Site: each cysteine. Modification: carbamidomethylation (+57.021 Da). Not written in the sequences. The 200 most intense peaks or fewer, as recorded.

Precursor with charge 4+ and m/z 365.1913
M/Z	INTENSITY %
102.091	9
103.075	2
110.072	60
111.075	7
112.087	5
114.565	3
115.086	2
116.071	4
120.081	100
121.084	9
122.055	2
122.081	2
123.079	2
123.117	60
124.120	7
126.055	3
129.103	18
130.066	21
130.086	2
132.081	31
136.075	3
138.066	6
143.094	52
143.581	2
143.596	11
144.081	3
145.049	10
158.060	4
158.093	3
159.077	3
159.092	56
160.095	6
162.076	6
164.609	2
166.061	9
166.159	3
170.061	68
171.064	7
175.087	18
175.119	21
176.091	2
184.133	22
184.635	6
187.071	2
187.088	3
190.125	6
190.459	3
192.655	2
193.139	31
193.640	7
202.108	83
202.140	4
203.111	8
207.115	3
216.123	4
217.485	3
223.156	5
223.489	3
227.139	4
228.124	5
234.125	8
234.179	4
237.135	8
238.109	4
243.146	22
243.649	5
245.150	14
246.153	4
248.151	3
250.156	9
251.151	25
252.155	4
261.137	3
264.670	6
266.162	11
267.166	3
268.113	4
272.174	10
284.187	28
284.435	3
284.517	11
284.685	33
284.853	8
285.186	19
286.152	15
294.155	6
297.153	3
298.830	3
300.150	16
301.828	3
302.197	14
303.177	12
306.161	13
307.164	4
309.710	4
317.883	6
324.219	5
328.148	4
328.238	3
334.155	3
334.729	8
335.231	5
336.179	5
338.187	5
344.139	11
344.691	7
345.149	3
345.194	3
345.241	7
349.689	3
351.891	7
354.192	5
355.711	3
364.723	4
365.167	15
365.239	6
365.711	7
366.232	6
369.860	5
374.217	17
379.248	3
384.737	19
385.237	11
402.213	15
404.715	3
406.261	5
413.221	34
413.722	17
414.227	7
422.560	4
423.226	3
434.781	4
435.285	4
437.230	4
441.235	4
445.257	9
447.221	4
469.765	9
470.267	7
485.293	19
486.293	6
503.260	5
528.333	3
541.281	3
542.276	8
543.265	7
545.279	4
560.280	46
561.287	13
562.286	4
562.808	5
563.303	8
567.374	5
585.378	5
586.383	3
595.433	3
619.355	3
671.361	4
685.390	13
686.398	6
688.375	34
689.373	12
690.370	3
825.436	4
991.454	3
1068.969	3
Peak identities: 175.119: y1, 303.177: y2, 374.217: y3, 503.260: y4, 560.280: y5, 688.375: y6, 344.691: y6^2, 825.436: y7, 413.221: y7^2, 469.765: y8^2, 562.808: y9^2, 334.155: b2, 158.093: y1-17, 286.152: y2-17, 143.581: y2-17^2, 542.276: y5-18, 336.179: y6-17^2, 306.161: a2, 379.248: LHK internal, 437.230: WLH internal, 110.072: imm H, 112.087: imm R-17, 120.081: imm F, 159.092: imm W, 111.075: imm H isotope, 121.084: imm F isotope, 160.095: imm W isotope, 307.164: a2 isotope, 345.194: y6^2 isotope, 413.722: y7^2 isotope, 414.227: y7^2 2nd isotope, 470.267: y8^2 isotope, 561.287: y5 isotope, 562.286: y5 2nd isotope, 689.373: y6 isotope
Peptide call: WFWLHKGEAQR, probability 99%
PTMs: none; Formula: C70H96N20O15; Theoretical neutral mass: 1456.7364 Da; Backbone bonds with an ion: 9 of 10; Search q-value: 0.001; Source protein: Cytochrome c oxidase subunit 5B, mitochondrial (COX5B, P10606); Specificity: one end was not made by the enzyme; Order not shown by the fragments: W1-F2

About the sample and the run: Sample source (organism): Homo sapiens. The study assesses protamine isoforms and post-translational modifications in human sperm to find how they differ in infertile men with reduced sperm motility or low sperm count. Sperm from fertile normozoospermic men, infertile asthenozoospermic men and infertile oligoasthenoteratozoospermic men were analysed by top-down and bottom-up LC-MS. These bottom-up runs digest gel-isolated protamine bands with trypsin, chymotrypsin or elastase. The sample: material: sperm; extract: acid-extracted protamines, gel bands of protamine 1 and 2. Protease used: trypsin. Run on Orbitrap Fusion Lumos.